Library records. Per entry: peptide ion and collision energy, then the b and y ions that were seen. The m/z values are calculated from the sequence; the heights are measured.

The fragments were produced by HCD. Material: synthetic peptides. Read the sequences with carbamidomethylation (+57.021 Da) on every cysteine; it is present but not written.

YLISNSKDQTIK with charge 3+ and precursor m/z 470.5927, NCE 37
147.113	91	y1
260.197	24	y2
277.155	35	b2
361.245	17	y3
366.716	4	y6++
410.232	24	y7++
467.254	25	y8++
489.303	34	y4
510.770	100	y9++
567.312	27	y10++
604.330	67	y5
623.854	7	y11++
732.425	31	y6
819.457	61	y7
933.500	32	y8
1020.532	79	y9

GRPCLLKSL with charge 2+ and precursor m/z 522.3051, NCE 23
132.102	7	y1
214.130	7	b2
219.134	39	y2
347.229	18	y3
349.194	4	b6++
413.242	20	b7++
456.758	75	b8++
460.313	4	y4
471.213	3	b4
584.297	14	b5
697.381	100	b6
825.476	54	b7
830.480	10	y7

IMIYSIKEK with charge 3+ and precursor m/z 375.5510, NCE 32
147.113	30	y1
245.132	30	b2
276.155	20	y2
358.216	4	b3
384.219	12	y6++
404.250	45	y3
440.761	4	y7++
517.334	19	y4
604.366	70	y5
767.430	100	y6
880.514	10	y7

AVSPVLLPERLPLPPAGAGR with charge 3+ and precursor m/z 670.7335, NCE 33
171.113	14	b2
175.119	2	y1
258.145	6	b3
264.648	4	y6++
313.174	23	y7++
355.198	1	b4
360.199	1	y4
431.236	2	y5
454.266	1	b5
528.289	13	y6
552.835	6	y11++
567.350	1	b6
617.357	2	y12++
625.342	23	y7
665.883	100	y13++
722.425	47	y14++
738.426	2	y8
778.967	65	y15++
828.501	21	y16++
835.478	9	y9
877.028	47	y17++
920.544	38	y18++
948.562	3	y10
1385.851	2	b13

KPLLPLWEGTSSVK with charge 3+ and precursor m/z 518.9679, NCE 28
147.113	6	y1
226.155	3	b2
246.181	4	y2
261.150	2	y5++
275.192	13	b5++
333.213	6	y3
339.239	6	b3
354.182	1	y7++
420.245	7	y4
424.773	12	b7++
447.222	14	y8++
452.323	48	b4
489.295	7	b8++
521.293	8	y5
549.376	14	b5
552.290	5	y10++
578.314	94	y6
608.832	2	y11++
662.460	100	b6
707.357	67	y7
848.539	28	b7
893.436	31	y8
1006.520	2	y9
1103.573	1	y10

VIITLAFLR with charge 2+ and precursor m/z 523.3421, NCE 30
175.119	4	y1
213.160	47	b2
288.203	2	y2
326.244	5	b3
417.266	3	y7++
427.292	4	b4
435.271	7	y3
506.309	23	y4
619.393	25	y5
720.440	62	y6
833.524	100	y7
946.608	6	y8

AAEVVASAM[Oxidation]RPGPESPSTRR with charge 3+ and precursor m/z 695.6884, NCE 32
143.081	50	b2
175.119	43	y1
272.124	100	b3
308.680	3	y5++
352.196	18	y6++
371.193	58	b4
465.244	2	y8++
470.261	13	b5
541.298	5	b6
542.281	10	y10++
616.353	3	y5
620.331	5	y11++
693.849	7	y12++
699.367	3	b8
703.385	5	y6
729.368	10	y13++
772.884	48	y14++
808.402	95	y15++
857.936	75	y16++
907.471	20	y17++
955.973	2	b19++
971.992	8	y18++
1083.554	3	y10
1382.673	2	b14

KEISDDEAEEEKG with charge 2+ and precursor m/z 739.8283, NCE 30
204.134	31	y2
258.145	25	b2
333.177	18	y3
371.229	60	b3
458.261	6	b4
462.219	16	y4
573.288	9	b5
591.262	12	y5
662.299	16	y6
688.315	6	b6
791.342	13	y7
817.357	6	b7
906.369	22	y8
1017.437	10	b9
1021.396	24	y9
1108.428	100	y10
1146.480	15	b10
1221.512	87	y11
1275.522	15	b11